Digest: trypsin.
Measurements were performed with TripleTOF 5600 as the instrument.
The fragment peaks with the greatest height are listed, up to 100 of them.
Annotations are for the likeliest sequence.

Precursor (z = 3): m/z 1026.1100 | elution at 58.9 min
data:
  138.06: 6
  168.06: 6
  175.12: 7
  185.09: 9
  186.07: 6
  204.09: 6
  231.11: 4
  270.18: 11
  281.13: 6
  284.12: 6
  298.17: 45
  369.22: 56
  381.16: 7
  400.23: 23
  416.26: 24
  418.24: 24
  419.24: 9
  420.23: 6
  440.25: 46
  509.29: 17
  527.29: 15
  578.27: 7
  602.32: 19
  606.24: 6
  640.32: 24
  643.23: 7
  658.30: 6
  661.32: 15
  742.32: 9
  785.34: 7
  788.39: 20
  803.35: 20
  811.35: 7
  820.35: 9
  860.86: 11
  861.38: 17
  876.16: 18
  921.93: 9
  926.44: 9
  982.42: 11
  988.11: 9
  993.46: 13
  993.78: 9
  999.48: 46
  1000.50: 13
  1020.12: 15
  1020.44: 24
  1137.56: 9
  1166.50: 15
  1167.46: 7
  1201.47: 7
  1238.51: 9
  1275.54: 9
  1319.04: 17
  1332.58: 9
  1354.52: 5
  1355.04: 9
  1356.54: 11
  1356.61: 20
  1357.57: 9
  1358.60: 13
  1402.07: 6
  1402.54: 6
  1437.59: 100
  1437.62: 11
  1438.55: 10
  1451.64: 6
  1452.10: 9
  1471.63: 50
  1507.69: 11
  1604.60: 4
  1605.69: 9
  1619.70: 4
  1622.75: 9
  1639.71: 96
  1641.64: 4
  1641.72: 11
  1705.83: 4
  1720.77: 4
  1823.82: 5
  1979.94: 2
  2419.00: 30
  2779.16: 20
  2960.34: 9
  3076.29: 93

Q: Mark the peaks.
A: 175.12 -> y1; 416.26 -> y4; 602.32 -> y6; 788.39 -> y8; 999.48 -> y10; 1166.50 -> y11; 1437.59 -> y14; 1605.69 -> y16; 803.35 -> y16^2; 860.86 -> y17^2; 2419.00 -> y24; 1275.54 -> y25^2; 1319.04 -> y26^2; 2779.16 -> y28; 185.09 -> b2; 298.17 -> b3; 369.22 -> b4; 440.25 -> b5; 527.29 -> b6; 1356.61 -> b14; 1471.63 -> b15; 1639.71 -> b17; 820.35 -> b17^2; 1823.82 -> b19; 1402.07 -> b29^2; 578.27 -> y12-98^2; 1507.69 -> y16-98; 1622.75 -> y17-98; 1201.47 -> y24-17^2; 1437.62 -> y29-18^2; 640.32 -> b7-18; 811.35 -> b17-18^2; 270.18 -> a3; 993.46 -> prec-98^3; 1020.12 -> prec-18^3; 1020.44 -> prec-17^3; 284.12 -> int(DPA)

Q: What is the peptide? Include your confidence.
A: (ac)-AAIAASMGNGSHVM(ox)DPAPSSS(ph)PNGEADAAVR, 0.90; (ac)-AAIAASM(ox)GNGSHVMDPAPSSS(ph)PNGEADAAVR, 0.05
Positional isomers that this scan does not fully resolve.

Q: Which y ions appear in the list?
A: y1, y4, y6, y8, y10, y11, y14, y16, y17, y24, y25, y26 and y28.

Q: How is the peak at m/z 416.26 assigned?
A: What appears at m/z 416.26 is y4, namely the last 4 residues (AAVR), charge 1+.